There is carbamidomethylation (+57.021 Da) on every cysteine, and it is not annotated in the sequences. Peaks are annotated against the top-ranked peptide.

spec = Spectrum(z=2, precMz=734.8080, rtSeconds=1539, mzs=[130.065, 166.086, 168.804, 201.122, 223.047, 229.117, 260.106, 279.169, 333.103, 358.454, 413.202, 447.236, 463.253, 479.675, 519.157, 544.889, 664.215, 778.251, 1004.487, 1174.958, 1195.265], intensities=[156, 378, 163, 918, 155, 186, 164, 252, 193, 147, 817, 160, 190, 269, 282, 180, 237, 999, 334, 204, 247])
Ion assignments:
166.086 → y(1)
279.169 → y(2)
260.106 → b(2)
664.215 → b(5)
778.251 → b(6)
413.202 → int PTVD
Peptide matches:
- VCDCENPTVDLF | 90%
Modifications: only the fixed ones; Formula: C61H93N15O23S2; Theoretical neutral mass: 1467.6010 Da; Precursor mass error: +0.3 ppm; Share of listed intensity explained: 43%; Observed mass: 1467.601 Da; Cleavage: one end was not made by the enzyme; Order taken from the database: V1-C2, D3-E5, P7-D10

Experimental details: Digest: chymotrypsin. MS instrument: Q Exactive | fragmentation: HCD.